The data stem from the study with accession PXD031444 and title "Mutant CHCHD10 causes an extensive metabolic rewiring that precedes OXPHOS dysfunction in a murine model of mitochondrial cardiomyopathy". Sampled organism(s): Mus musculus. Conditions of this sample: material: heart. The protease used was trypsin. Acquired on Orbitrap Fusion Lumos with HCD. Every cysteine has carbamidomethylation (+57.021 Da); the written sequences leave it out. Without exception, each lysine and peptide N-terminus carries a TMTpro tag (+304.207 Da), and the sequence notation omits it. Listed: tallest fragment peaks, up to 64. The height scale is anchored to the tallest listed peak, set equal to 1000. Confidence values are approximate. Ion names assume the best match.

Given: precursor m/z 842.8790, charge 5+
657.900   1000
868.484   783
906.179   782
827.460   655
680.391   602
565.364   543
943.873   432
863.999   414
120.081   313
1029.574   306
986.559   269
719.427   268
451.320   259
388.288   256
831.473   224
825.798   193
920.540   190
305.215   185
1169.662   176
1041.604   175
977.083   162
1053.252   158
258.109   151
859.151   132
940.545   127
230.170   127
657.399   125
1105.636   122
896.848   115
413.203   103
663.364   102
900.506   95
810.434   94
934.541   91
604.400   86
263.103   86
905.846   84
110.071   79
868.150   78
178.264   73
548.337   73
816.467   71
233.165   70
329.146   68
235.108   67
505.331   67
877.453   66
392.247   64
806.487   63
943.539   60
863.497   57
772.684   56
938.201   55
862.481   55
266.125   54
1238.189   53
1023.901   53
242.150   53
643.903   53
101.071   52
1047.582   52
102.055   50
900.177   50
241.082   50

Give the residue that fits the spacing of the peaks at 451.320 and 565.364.
The gap comes to 114.044. The residue that fits is asparagine (N), residue mass 114.043.

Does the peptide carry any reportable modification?
No modification to report.

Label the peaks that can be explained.
  451.320 y1
  565.364 y2
  680.391 y3
  827.460 y4
  940.545 y5
  392.247 b1
  505.331 b2
  604.400 b3
  719.427 b4
  657.900 b6^2
  806.487 b9^2
  863.999 b10^2
  920.540 b11^2
  977.083 b12^2
  1041.604 b13^2
  1105.636 b14^2
  1169.662 b15^2
  1238.189 b16^2
  825.798 b16^3
  906.179 b18^3
  943.873 b19^3
  986.559 b20^3
  1029.574 b21^3
  1053.252 b22^3
  548.337 y2-NH3
  663.364 y3-NH3
  810.434 y4-NH3
  235.108 internal-FD-CO
  242.150 internal-QL
  258.109 internal-EQ
  263.103 internal-FD
  266.125 internal-QH
  329.146 internal-QEA
  413.203 internal-PSLD
  101.071 imm(Q)
  102.055 imm(E)
  110.071 imm(H)
  120.081 imm(F)
  305.215 cleaved tag

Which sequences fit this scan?
SIVDYKPSLDLLEQQHQLIQEALIFDNK
Conf.: high

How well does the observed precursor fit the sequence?
Calc. m/z 842.8774, error +1.9 ppm.

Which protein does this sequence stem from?
Alpha-actinin-4 (Actn4, P57780), residues 697 to 724.

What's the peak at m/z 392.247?
What appears at m/z 392.247 is b1, namely the first residue (S), charge 1+.

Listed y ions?
y1, y2, y3, y4 and y5.